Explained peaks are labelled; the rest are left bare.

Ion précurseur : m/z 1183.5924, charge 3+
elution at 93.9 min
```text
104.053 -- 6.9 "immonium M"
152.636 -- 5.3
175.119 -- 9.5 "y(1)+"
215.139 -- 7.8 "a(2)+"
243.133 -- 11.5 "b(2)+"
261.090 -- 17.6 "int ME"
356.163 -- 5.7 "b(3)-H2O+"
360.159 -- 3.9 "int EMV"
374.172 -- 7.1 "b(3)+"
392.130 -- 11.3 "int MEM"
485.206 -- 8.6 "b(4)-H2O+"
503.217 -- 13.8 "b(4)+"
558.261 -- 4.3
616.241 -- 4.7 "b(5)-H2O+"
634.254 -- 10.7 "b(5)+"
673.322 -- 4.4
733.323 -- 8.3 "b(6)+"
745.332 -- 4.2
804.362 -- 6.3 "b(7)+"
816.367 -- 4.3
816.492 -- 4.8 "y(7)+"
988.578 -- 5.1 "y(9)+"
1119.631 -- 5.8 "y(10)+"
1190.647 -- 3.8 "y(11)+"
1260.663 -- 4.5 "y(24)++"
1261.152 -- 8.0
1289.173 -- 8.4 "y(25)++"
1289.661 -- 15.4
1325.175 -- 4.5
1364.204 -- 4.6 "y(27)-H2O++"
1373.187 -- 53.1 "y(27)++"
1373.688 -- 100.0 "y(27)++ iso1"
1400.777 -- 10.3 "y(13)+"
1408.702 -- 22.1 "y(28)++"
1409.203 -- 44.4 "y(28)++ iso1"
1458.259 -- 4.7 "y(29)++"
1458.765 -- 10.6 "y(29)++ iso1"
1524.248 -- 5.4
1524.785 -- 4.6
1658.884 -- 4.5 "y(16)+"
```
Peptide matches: {"EIMEMVAPAGPMYQAGTLSGNPLAMTAGIETLKR": "90%"}
Modified residues: none; Calculated monoisotopic mass: 3547.7547 Da; Mass error: +0.2 ppm; Explained intensity: 87%; Species: Marchantia polymorpha; Order not fixed by the main ion series: E1-I2, P8-A9, P11-L18, S19-N21, P22-L23, T26-A27, G28-K33

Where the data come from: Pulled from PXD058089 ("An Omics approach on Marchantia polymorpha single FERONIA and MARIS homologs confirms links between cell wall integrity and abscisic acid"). The material is from Marchantia polymorpha. Conditions of this sample: run type: fraction series; material: thallus with rhizoids; pooled conditions: Tak-1, Tak-2, Mpfer-1, Mpmri-1; extract: strong cation exchange fractionation; fraction: SCX fraction 8. Enzymatic digestion was performed using trypsin. MS instrument: Q Exactive Plus | fragmentation: HCD.